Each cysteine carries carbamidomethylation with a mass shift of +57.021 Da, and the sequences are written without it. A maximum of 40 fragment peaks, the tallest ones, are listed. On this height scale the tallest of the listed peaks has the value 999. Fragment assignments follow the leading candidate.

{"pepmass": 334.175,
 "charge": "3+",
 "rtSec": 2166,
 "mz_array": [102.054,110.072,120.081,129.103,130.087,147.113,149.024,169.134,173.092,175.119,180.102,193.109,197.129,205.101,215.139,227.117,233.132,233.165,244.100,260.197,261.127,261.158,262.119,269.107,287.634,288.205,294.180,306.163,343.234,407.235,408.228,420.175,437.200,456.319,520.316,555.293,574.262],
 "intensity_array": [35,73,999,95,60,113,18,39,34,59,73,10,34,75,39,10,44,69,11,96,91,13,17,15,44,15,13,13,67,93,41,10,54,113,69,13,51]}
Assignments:
m/z 110.07: immonium H
m/z 175.12: y(1)
m/z 437.20: y(3)
m/z 574.26: y(4)
m/z 287.63: y(4)++
m/z 173.09: a(2)
m/z 306.16: y(2)
m/z 420.18: y(3)-NH3
Leading candidate: AEILHMMR (high, 90%)
Monoisotopic mass: 999.4994 Da
Share of listed intensity explained: 12%
Cleavages seen: 4 of 7
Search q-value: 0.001
Protein: Oligopeptide/dipeptide ABC transporter ATP-binding protein (TPE_2510, S5ZQP8)
Position in protein: 208-215
Observed mass: 999.503 Da
Residues the ladder does not order: A1-L4

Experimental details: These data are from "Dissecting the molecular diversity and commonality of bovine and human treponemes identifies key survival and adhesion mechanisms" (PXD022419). Sample conditions: organism: Treponema pedis; material: cell pellet. Peptides were generated by digestion with trypsin. The experiment used Q Exactive as its mass spectrometer.